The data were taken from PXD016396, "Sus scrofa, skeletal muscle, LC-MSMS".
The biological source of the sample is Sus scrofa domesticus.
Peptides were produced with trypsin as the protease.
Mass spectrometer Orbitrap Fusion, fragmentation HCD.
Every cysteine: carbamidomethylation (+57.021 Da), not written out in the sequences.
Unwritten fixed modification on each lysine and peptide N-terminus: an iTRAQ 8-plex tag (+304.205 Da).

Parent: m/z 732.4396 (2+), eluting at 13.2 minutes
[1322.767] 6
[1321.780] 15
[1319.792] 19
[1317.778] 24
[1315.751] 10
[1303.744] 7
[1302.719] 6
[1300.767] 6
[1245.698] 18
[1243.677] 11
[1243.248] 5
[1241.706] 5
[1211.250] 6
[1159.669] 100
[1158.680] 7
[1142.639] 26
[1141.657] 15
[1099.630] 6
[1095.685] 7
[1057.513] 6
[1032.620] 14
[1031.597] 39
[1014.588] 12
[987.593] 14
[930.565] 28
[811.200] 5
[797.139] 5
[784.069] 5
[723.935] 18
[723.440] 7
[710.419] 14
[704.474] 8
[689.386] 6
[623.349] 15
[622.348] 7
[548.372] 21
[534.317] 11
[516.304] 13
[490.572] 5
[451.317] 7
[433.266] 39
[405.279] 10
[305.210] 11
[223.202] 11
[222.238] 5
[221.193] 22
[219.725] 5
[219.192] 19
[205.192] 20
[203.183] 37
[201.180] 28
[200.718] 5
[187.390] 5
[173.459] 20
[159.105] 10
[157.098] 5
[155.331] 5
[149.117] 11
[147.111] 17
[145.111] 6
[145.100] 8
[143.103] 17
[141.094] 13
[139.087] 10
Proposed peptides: {"QTPERPK": "85%"}
PTMs: only the fixed ones
Elemental formula: C50[13C]14H110N18[15N]2O18
Monoisotopic mass: 1462.8717 Da
Matched intensity: 25%
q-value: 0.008
Observed mass: 1462.865 Da
Order not shown by the fragments: P3-E4
Peak annotations: 305.210 is intact tag; 405.279 is a1; 433.266 is b1; 451.317 is y1; 516.304 is y6(2+); 534.317 is b2; 548.372 is y2; 704.474 is y3; 723.440 is precursor-H2O(2+); 723.935 is precursor-NH3(2+); 930.565 is y5; 1014.588 is y6-NH3; 1031.597 is y6